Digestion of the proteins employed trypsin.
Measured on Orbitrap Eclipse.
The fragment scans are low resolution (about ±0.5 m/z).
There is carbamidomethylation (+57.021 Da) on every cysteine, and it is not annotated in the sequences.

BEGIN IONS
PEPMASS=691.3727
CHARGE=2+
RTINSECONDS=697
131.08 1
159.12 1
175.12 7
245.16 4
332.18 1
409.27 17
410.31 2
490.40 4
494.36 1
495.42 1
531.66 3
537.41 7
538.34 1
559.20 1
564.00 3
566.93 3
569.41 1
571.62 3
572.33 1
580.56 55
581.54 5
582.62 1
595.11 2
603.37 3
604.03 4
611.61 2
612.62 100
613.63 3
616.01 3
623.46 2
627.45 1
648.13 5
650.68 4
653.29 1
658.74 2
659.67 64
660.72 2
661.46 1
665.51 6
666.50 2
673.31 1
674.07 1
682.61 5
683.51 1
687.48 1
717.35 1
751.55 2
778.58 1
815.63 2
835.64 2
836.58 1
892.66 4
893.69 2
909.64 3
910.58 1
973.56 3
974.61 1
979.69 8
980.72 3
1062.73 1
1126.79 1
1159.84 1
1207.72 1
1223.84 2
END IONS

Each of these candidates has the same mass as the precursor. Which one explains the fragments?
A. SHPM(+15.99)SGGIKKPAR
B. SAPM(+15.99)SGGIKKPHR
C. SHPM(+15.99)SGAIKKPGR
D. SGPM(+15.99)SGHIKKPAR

B.

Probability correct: 99%
Assignments:
y1: 175.12
y3: 409.27
y3 13C: 410.31
y4: 537.41
y4 13C: 538.34
y10++: 564.00
y11-H2O++: 603.37
y11++: 612.62
y12++: 648.13
y5: 665.51
y5 13C: 666.50
prec-H2O++: 682.61
b8: 717.35
y7: 835.64
y7 13C: 836.58
y8: 892.66
y8 13C: 893.69
b10: 973.56
b10 13C: 974.61
y9: 979.69
y9 13C: 980.72
b12: 1207.72